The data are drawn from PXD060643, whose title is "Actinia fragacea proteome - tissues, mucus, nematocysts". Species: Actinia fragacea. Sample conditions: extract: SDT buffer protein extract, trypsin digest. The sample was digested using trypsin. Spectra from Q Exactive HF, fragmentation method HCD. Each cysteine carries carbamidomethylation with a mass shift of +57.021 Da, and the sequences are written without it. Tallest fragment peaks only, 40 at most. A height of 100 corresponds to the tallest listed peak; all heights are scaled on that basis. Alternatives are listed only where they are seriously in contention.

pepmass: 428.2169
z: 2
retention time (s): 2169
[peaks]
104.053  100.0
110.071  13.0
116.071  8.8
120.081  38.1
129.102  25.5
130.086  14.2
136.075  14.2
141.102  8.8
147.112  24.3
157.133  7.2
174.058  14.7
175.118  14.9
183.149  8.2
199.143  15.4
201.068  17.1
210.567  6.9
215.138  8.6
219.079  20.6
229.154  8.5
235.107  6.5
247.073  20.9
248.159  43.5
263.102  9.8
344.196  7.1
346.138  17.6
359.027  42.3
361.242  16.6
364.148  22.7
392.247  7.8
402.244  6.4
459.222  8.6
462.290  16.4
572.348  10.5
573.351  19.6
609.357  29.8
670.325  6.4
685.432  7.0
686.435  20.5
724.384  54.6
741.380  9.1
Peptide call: MDFTITK
P(correct): 99%
PTMs: none
Formula: C38H62N8O12S
Monoisotopic mass: 854.4208 Da
Precursor error: -1.8 ppm
Intensity explained: 62%
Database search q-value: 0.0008
Protein: Protocadherin-like protein (LOC116305706, A0A6P8J133)
Location: 3112-3118
Stretches of unproven order: none
Peak annotations: [(147.112, "y1"), (248.159, "y2"), (361.242, "y3"), (462.290, "y4"), (609.357, "y5"), (724.384, "y6"), (247.073, "b2"), (129.102, "y1-H2O"), (130.086, "y1-NH3"), (219.079, "a2"), (215.138, "internal-TI"), (235.107, "internal-DF-CO"), (263.102, "internal-DF"), (346.138, "internal-DFT-H2O"), (364.148, "internal-DFT"), (104.053, "Imm-M"), (120.081, "Imm-F")]